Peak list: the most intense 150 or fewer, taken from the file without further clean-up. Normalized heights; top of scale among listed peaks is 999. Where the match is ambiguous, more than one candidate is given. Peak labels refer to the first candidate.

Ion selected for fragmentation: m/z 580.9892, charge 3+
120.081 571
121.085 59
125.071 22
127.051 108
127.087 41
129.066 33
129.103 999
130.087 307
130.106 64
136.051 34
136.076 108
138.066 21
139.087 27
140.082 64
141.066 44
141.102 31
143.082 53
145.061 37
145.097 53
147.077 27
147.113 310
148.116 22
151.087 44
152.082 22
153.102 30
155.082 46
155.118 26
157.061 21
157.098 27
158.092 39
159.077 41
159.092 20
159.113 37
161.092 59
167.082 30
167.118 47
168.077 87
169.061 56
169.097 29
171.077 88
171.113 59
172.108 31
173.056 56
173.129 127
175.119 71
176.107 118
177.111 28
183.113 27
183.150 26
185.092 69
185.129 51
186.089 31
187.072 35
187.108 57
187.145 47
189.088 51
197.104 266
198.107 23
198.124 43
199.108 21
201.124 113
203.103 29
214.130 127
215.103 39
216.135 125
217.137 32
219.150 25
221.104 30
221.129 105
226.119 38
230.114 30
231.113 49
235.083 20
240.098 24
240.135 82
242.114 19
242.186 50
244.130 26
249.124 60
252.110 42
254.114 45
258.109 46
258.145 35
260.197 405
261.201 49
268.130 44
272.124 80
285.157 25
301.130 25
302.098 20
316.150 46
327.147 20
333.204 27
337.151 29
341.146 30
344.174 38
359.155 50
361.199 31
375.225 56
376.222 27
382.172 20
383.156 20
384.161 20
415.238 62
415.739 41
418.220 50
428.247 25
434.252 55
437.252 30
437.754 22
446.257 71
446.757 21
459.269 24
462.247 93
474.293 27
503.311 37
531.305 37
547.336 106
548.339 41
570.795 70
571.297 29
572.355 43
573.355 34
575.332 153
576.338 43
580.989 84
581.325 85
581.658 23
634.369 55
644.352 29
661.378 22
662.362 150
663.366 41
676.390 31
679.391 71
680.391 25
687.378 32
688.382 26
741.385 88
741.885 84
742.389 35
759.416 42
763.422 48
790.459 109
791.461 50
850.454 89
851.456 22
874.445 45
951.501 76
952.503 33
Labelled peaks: imm F 120.08; imm F+i 121.09; y1-H2O 129.10; y1-NH3 130.09; y1-H2O+i 130.11; y1 147.11; y1+i 148.12; b2-NH3 197.10; b2-NH3+i 198.11; b2 214.13; y2-H2O 242.19; y2 260.20; y2+i 261.20; TVD internal 316.15; a3 333.20; b3-NH3 344.17; b3 361.20; y3 375.23; a4 434.25; b8-H2O(2+) 437.25; b8-H2O(2+)+i 437.75; b8(2+) 446.26; b8(2+)+i 446.76; b4 462.25; y4 474.29; a5 547.34; a5+i 548.34; b5 575.33; b5+i 576.34; p(3+) 580.99; p(3+)+i 581.33; p(3+)+2i 581.66; a6 634.37; b6-H2O 644.35; b6 662.36; b6+i 663.37; y6 676.39; b14(2+) 741.39; b14(2+)+i 741.89; b14(2+)+2i 742.39; y7 763.42; b7 790.46; b7+i 791.46; y8 850.45; y8+i 851.46; y9 951.50; y9+i 952.50
Hits: {"GRFTISKTSSTTVDLK": "99%"}
PTMs: none
Calculated monoisotopic mass: 1739.9418 Da
Error: +2.3 ppm
Share of listed intensity explained: 54%
Observed mass: 1739.946 Da

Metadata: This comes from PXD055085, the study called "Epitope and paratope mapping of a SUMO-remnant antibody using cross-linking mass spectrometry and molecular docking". Material from Oryctolagus sp. 'Rabbit_OD' was analysed. Antibody denatured in SDC/TCEP, alkylated with chloroacetamide, digested with various proteases (trypsin, chymotrypsin, LysC, GluC, AspN, others); antibody-peptide complexes cross-linked with DSS, DSSO or TBDSPP; nanoLC-MS/MS on Orbitrap instruments, some with FAIMS. Recorded for this sample: material: purified SUMO-remnant antibody; dose: 1 µg antibody; extract: trypsin digest. Digestion: trypsin. Fragmentation by HCD.